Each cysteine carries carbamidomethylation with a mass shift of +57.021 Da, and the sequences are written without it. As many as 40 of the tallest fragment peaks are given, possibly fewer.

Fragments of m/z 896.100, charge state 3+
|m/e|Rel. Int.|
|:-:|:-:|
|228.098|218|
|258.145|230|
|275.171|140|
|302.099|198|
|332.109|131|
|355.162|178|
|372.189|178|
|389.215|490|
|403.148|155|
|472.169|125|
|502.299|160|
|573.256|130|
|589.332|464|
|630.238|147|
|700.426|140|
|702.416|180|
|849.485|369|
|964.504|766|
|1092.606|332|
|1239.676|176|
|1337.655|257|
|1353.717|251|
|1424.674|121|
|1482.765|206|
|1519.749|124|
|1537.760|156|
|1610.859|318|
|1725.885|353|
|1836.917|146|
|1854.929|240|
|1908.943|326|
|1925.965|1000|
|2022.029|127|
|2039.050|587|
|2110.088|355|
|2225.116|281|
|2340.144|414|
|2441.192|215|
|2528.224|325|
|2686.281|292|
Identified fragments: {"y16": 1925.965, "y8": 964.504, "y17": 2039.050, "y3": 389.215, "y5": 589.332, "y20": 2340.144, "y7": 849.485, "y18": 2110.088, "y14": 1725.885, "y9": 1092.606, "y16-NH3": 1908.943, "y22": 2528.224, "y13": 1610.859, "parent": 2686.281, "y19": 2225.116, "y11": 1353.717, "y15": 1854.929, "y2-NH3": 258.145, "b3-H2O": 228.098, "y21": 2441.192, "y12": 1482.765, "internal DDA": 302.099, "y6": 702.416, "y3-NH3": 372.189, "y10": 1239.676, "y4": 502.299, "internal TDDA": 403.148, "b7-H2O": 630.238, "y15-H2O": 1836.917, "y2": 275.171, "internal TDD": 332.109, "y17-NH3": 2022.029}
Call: GTSTDDAIAEDKENFKDFLSINQK
Probability: 99%
Modified residues: none; Chemical formula: C115H180N30O44; Calculated mass: 2685.2770 Da; Share of listed intensity explained: 89%; Bonds covered: 21 of 23; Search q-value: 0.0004; From protein: Protein EMP47 (EMP47, P43555); Protein positions: 359-382; Species: Saccharomyces cerevisiae; Neutral mass: 2685.278 Da

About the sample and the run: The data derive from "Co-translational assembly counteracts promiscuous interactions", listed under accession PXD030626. Origin (species): Saccharomyces cerevisiae. Strep-Tactin affinity pull-down eluates reduced (TCEP), alkylated (IAA), S-trap tryptic digestion, OASIS desalting; nano-LC C18 (50 cm) 90 min gradient, data-dependent HCD on Orbitrap Fusion Lumos. Conditions of this sample: material: affinity pull-down eluate. Protease for the digest: trypsin. Acquired on Orbitrap Fusion Lumos. Note that fragments of known charge are reported as if singly charged.